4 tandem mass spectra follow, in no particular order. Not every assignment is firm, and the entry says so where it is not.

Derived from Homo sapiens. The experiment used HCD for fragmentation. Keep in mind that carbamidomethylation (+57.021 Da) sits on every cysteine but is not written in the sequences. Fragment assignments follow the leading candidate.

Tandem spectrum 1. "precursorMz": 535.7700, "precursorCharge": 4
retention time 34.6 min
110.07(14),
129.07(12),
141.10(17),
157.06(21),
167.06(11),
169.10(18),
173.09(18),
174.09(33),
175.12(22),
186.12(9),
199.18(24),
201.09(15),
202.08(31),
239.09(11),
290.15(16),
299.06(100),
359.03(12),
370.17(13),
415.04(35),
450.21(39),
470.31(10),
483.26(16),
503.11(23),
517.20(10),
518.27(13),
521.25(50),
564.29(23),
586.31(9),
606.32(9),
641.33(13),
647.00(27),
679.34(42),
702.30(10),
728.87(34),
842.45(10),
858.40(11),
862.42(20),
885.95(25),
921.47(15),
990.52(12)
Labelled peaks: imm H at 110.07; int PA-CO at 141.10; int PA at 169.10; a2 at 174.09; y1 at 175.12; b2 at 202.08; b4 at 370.17; y4 at 450.21; int PASNI at 483.26; y5 at 521.25; y10^2 at 564.29; y18^3 at 647.00; y12^2 at 679.34; y13^2 at 728.87; y8 at 862.42; y16^2 at 885.95; y17^2 at 921.47; y9 at 990.52
Assignment: NSPASNIVTEHKNNLASGMR
ID confidence: near certain, 99%
Monoisotopic mass: 2139.0491 Da | Organism: Homo sapiens

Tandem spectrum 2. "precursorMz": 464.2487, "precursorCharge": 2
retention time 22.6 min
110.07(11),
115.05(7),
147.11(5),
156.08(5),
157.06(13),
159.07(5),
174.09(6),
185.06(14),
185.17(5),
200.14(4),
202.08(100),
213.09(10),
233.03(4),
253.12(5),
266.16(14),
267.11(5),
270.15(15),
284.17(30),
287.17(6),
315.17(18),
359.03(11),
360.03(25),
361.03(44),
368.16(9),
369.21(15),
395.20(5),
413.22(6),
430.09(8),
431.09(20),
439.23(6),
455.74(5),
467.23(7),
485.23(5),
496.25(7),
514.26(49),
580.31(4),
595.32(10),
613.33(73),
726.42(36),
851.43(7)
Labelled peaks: imm H at 110.07; y1 at 147.11; a2 at 174.09; b2-NH3 at 185.06; b2 at 202.08; y2-H2O at 266.16; int EH at 267.11; y2 at 284.17; a3 at 287.17; b3 at 315.17; int TEH at 368.16; y3-H2O at 395.20; y3 at 413.22; precursor-NH3^2 at 455.74; int VTEH at 467.23; y4-H2O at 496.25; y4 at 514.26; y5-H2O at 595.32; y5 at 613.33; y6 at 726.42
Assignment: SNIVTEHK
ID confidence: near certain, 99%
Monoisotopic mass: 926.4821 Da | Organism: Homo sapiens

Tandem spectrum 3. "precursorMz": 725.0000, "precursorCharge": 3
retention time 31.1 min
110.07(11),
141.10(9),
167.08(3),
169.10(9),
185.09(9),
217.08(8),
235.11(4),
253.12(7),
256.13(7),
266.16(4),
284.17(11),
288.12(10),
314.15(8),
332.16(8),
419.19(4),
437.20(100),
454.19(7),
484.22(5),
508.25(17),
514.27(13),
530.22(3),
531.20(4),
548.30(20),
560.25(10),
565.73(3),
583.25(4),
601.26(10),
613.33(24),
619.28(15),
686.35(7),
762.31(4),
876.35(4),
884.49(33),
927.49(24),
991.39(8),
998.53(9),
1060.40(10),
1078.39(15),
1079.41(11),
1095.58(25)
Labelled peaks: imm H at 110.07; int SPA at 256.13; y2-H2O at 266.16; y2 at 284.17; y4 at 514.27; b10-NH3^2 at 531.20; y10^2 at 548.30; b5 at 560.25; y5 at 613.33; b7 at 762.31; b8 at 876.35; y8 at 927.49; b9 at 991.39; y9 at 998.53; b10-H2O at 1060.40; b10 at 1078.39; y10 at 1095.58
Assignment: GTTHYSDNN(+0.98)SPASNIVTEHK
ID confidence: likely, 75%
Close rivals: GTTHYSDN(+0.98)NSPASNIVTEHK, long shot, 25%
The doubt is over which residue is modified.
Organism: Homo sapiens

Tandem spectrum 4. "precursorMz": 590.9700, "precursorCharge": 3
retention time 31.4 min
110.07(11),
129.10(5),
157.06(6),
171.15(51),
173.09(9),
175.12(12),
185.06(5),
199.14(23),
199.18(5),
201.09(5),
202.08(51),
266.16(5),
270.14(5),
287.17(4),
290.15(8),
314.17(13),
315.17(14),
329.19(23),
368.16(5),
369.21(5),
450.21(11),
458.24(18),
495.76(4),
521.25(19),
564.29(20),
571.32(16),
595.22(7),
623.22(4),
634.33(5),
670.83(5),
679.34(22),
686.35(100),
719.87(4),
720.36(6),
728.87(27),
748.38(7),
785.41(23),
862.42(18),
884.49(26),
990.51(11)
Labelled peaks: imm H at 110.07; y1 at 175.12; b2-NH3 at 185.06; b2 at 202.08; int HK at 266.16; a3 at 287.17; b3 at 315.17; int TEH at 368.16; y4 at 450.21; y9^2 at 495.76; y5 at 521.25; y10^2 at 564.29; y6 at 634.33; y12-NH3^2 at 670.83; y12^2 at 679.34; y13-H2O^2 at 719.87; y13-NH3^2 at 720.36; y13^2 at 728.87; y7 at 748.38; y14^2 at 785.41; y8 at 862.42; y9 at 990.51
Assignment: SNIVTEHKNNLASGMR
ID confidence: near certain, 99%
Monoisotopic mass: 1769.8843 Da | Organism: Homo sapiens